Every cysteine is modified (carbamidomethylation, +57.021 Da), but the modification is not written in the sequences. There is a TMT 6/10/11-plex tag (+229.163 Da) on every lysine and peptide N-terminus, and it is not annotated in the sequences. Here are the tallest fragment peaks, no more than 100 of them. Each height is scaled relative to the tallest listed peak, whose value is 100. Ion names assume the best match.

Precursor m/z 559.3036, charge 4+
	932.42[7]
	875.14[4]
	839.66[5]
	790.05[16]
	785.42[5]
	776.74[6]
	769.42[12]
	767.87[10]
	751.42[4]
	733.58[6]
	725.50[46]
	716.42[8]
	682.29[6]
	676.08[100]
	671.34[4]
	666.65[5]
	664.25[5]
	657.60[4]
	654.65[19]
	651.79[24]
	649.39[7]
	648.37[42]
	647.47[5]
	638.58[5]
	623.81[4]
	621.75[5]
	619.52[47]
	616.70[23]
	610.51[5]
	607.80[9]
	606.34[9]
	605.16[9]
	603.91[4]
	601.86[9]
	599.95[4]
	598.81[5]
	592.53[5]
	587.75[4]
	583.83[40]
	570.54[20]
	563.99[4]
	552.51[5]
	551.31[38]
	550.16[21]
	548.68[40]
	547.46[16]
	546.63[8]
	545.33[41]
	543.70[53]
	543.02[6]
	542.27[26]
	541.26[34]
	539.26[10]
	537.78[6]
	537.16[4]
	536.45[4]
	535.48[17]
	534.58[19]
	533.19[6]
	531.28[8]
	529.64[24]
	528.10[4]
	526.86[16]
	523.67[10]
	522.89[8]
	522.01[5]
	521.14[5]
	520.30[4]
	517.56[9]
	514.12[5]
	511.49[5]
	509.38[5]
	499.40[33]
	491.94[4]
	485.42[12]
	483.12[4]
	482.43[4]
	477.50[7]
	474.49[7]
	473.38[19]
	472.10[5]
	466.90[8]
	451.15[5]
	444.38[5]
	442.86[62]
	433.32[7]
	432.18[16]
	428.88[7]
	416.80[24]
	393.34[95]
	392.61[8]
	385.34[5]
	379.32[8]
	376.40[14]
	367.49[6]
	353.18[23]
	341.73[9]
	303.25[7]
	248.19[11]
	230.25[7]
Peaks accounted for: 303.25 y3 +GAR; 432.18 y4 +E; 545.33 y5 +L; 682.29 y6 +H; 341.73 y6^2+; 769.42 y7 +S; 932.42 y8 +Y; 466.90 y8^2+; 548.68 y9^2+ +Y; 583.83 y10^2+ +A; 619.52 y11^2+ +A; 676.08 y12^2+ +L; 725.50 y13^2+ +V; 607.80 y16^3+ +AYH; 485.42 b3 +AIA; 648.37 b4 +Y; 785.42 b5 +H; 393.34 b5^2+; 442.86 b6^2+ +V; 499.40 b7^2+ +L; 570.54 b9^2+ +AA; 651.79 b10^2+ +Y; 767.87 b12-H2O^2+; 601.86 b14^3+ or y16-H2O^3+; 649.39 b4 isotope
Interpretation: AIAYHVLAAYYSHLEGAR - 0.99
Modified residues: only the fixed ones | Theoretical neutral mass: 2233.1847 Da | Mass error: +0.3 ppm | Cleavages seen: 14 of 17 | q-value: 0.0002 | From protein: Nucleolar pre-ribosomal-associated protein 1 (URB1, O60287) | Stretches of unproven order: A1-I2, G16-R18

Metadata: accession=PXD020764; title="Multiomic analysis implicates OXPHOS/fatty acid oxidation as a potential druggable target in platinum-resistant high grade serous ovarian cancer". The sample comes from Homo sapiens. Digestion of the proteins employed trypsin. The instrument was Orbitrap Fusion, and the fragmentation method was CID. Fragment tolerance: 0.5 m/z.